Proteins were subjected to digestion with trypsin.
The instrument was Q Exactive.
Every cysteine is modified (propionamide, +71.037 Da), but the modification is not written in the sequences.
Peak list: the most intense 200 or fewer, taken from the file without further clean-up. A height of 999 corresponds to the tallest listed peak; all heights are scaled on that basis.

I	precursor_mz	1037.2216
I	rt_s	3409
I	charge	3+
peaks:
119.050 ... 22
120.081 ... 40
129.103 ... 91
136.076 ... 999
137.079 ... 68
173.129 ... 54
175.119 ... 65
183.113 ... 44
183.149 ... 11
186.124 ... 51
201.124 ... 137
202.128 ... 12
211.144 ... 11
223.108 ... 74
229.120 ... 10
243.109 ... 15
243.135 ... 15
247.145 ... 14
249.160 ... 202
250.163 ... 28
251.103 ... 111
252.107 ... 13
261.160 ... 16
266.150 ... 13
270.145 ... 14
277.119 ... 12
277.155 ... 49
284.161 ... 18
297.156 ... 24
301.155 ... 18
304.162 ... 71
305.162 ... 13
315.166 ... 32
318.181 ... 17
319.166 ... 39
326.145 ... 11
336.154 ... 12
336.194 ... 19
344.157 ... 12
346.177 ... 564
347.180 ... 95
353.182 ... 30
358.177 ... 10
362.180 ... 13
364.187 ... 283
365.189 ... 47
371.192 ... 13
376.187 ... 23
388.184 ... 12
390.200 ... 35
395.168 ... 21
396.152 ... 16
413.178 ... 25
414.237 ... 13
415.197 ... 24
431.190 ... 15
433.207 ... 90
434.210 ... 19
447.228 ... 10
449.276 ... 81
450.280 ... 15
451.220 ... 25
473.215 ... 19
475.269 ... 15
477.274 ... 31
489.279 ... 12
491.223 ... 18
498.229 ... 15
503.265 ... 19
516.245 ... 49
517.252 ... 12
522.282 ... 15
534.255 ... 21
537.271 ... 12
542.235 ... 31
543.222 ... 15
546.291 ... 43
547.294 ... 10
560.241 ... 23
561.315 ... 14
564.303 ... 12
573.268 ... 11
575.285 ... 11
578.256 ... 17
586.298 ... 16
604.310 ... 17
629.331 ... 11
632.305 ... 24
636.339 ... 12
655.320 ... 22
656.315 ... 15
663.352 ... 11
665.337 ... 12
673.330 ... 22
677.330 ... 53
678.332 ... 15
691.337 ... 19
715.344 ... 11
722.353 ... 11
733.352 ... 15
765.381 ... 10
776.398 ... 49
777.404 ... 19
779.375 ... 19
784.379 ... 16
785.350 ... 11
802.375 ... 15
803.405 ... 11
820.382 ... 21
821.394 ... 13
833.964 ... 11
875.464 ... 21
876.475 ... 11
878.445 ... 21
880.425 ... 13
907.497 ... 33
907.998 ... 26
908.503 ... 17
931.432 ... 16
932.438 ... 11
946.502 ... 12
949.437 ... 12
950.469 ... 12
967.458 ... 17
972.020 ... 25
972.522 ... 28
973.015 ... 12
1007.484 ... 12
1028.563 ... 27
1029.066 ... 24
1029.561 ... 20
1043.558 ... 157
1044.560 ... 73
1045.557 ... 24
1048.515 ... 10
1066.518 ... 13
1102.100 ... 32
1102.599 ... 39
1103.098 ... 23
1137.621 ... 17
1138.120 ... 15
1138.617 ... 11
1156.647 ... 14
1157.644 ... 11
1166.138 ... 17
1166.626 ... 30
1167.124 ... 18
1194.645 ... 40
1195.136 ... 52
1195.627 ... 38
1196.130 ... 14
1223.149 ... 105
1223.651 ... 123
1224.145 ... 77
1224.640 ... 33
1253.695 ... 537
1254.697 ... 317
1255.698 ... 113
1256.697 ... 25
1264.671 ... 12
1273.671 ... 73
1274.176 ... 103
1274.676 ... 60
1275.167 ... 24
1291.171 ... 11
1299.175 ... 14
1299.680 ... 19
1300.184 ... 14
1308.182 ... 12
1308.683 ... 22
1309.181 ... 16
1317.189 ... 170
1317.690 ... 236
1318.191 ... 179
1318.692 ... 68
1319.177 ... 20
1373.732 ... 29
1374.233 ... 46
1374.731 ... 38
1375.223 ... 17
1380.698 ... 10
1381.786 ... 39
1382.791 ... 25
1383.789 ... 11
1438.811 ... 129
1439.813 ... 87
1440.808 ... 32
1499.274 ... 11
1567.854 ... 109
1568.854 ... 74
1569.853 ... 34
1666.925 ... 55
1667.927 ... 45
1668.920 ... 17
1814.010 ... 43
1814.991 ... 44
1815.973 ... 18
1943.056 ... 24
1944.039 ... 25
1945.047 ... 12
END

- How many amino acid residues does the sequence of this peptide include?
  29 residues long.

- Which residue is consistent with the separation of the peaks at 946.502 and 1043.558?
  The difference is 97.056, which corresponds to proline (P), residue mass 97.053.

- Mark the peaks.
  175.12 → y1
304.16 → y2
433.21 → y3
546.29 → y4
677.33 → y5
776.40 → y6
875.46 → y7
946.50 → y8
1043.56 → y9
522.28 → y9++
1156.65 → y10
1253.70 → y11
1381.79 → y12
1438.81 → y13
1567.85 → y14
1666.93 → y15
833.96 → y15++
907.50 → y16++
972.02 → y17++
1028.56 → y18++
1102.10 → y19++
1137.62 → y20++
1194.65 → y22++
1223.15 → y23++
1273.67 → y24++
1317.19 → y25++
1373.73 → y26++
201.12 → b2
364.19 → b3
477.27 → b4
564.30 → b5
415.20 → y3-H2O
1264.67 → y24-H2O++
1308.18 → y25-H2O++
1308.68 → y25-NH3++
183.11 → b2-H2O
346.18 → b3-H2O
173.13 → a2
336.19 → a3
449.28 → a4
183.15 → int PL-CO
186.12 → int GK
211.14 → int PL
223.11 → int SY-CO
229.12 → int VE
243.11 → int GGGA
243.14 → int LE
247.15 → int FV
249.16 → int YI-CO
251.10 → int SY
261.16 → int FL
277.12 → int EF
277.16 → int YI
297.16 → int EGK-H2O
315.17 → int EGK
358.18 → int EFV-H2O
376.19 → int EFV
414.24 → int VEGK
451.22 → int SYIS
537.27 → int FLEF
120.08 → F immonium
136.08 → Y immonium
137.08 → Y immonium isotope
202.13 → b2 isotope
250.16 → int YI-CO isotope
252.11 → int SY isotope
305.16 → y2 isotope
347.18 → b3-H2O isotope
365.19 → b3 isotope
434.21 → y3 isotope
450.28 → a4 isotope
547.29 → y4 isotope
678.33 → y5 isotope
777.40 → y6 isotope
876.48 → y7 isotope
908.00 → y16++ isotope
908.50 → y16++ 2nd isotope
972.52 → y17++ isotope
973.02 → y17++ 2nd isotope
1029.07 → y18++ isotope
1029.56 → y18++ 2nd isotope
1044.56 → y9 isotope
1045.56 → y9 2nd isotope
1102.60 → y19++ isotope
1103.10 → y19++ 2nd isotope
1138.12 → y20++ isotope
1138.62 → y20++ 2nd isotope
1157.64 → y10 isotope
1195.14 → y22++ isotope
1223.65 → y23++ isotope
1224.15 → y23++ 2nd isotope
1224.64 → y23++ 3rd isotope
1254.70 → y11 isotope
1255.70 → y11 2nd isotope
1256.70 → y11 3rd isotope
1274.18 → y24++ isotope
1274.68 → y24++ 2nd isotope
1275.17 → y24++ 3rd isotope
1309.18 → y25-NH3++ isotope
1317.69 → y25++ isotope
1318.19 → y25++ 2nd isotope
1318.69 → y25++ 3rd isotope
1374.23 → y26++ isotope
1374.73 → y26++ 2nd isotope
1375.22 → y26++ 3rd isotope
1382.79 → y12 isotope
1383.79 → y12 2nd isotope
1439.81 → y13 isotope
1440.81 → y13 2nd isotope
1568.85 → y14 isotope
1569.85 → y14 2nd isotope
1667.93 → y15 isotope
1668.92 → y15 2nd isotope

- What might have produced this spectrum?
  ISYISTGGGAFLEFVEGKPLPAVVMLEER
Estimated confidence: 0.99

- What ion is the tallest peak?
  m/z 136.076 = Y immonium; the immonium ion of tyrosine.

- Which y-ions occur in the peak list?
  y1, y2, y3, y4, y5, y6, y7, y8, y9, y10, y11, y12, y13, y14, y15, y16, y17, y18, y19, y20, y22, y23, y24, y25 and y26.

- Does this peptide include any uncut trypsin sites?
  It has none.

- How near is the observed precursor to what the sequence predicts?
  The expected m/z is 1037.2141, making the error +7.2 ppm.